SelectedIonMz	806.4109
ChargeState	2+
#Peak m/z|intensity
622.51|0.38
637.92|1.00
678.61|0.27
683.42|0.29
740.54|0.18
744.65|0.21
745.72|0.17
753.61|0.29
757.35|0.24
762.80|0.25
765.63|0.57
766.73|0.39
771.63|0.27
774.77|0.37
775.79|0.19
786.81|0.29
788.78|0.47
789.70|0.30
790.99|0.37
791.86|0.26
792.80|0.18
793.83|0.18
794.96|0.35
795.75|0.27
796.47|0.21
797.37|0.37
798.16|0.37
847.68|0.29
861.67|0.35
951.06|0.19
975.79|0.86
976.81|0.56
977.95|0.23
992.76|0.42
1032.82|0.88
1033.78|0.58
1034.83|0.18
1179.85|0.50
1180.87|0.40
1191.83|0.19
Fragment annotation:
| m/z | ion |
|---|---|
| 678.61 | y6 |
| 765.63 | y7 +S |
| 975.79 | y9 +PI |
| 1032.82 | y10 +G |
| 1179.85 | y11 +F |
| 757.35 | y14++ +FGE |
| 847.68 | b8 |
| 1191.83 | b12 |
| 797.37 | parent-H2O++ |
| 976.81 | y9 13C |
| 1033.78 | y10 13C |
| 1180.87 | y11 13C |
Shortlist: {"VFGEFGPISSAVVM[Oxidation]R": "99%"}
Elemental formula: C73H114N18O21S | Precursor mass error: -3.4 ppm | Share of listed intensity explained: 40% | Neutral mass: 1610.807 Da

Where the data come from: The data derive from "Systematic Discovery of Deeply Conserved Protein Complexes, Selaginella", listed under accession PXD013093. The sample under study is from Selaginella moellendorffii. The sample: run type: fraction series; material: green tissue; extract: native protein extract, size exclusion chromatography; fraction: SEC fraction 20. Cleaved with trypsin. Note that the instrument was Orbitrap Fusion Lumos. Expect fragment mass errors of up to 0.5 m/z.